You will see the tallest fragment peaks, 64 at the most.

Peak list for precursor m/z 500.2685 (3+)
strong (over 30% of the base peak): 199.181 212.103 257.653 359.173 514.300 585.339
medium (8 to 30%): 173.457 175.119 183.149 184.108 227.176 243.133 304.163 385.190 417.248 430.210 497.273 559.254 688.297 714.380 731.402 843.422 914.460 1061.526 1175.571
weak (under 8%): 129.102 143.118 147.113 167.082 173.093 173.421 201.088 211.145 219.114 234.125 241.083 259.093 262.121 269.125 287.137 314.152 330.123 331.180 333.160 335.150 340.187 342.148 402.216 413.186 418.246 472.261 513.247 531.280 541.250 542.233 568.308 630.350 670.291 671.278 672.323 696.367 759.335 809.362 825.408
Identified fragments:
  175.119 y1 +R
  304.163 y2 +E
  417.248 y3 +I
  514.300 y4 +P
  257.653 y4 2+
  714.380 y6 +EA
  843.422 y7 +E
  1061.526 y9 +FA
  1175.571 y10 +N
  227.176 b2 +II
  585.339 b5 +PNF
  914.460 b8 +AEE
  287.137 y2-NH3
  497.273 y4-NH3
  696.367 y6-H2O
  825.408 y7-H2O
  568.308 b5-NH3
  199.181 a2
  173.093 int AE-CO
  183.149 int IP-CO
  184.108 int PN-CO
  201.088 int AE
  211.145 int IP
  212.103 int PN
  219.114 int FA
  234.125 int NF-CO
  241.083 int EE-H2O
  243.133 int IE
  259.093 int EE
  262.121 int NF
  340.187 int PIE
  359.173 int PNF
  430.210 int PNFA
  559.254 int PNFAE
  688.297 int PNFAEE
First choice: IIPNFAEEAPIER
Estimated probability: 0.99
Formula: C68H107N17O21; Monoisotopic mass: 1497.7827 Da; Matched intensity: 82%; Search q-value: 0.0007; Organism: Fusobacterium nucleatum; Order not shown by the fragments: none

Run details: Origin (species): Fusobacterium nucleatum subsp. nucleatum ATCC 23726. Sample conditions: strain: ATCC 23726. The proteins were cleaved with trypsin. Mass spectrometer: Orbitrap Fusion. Fragmentation method: HCD.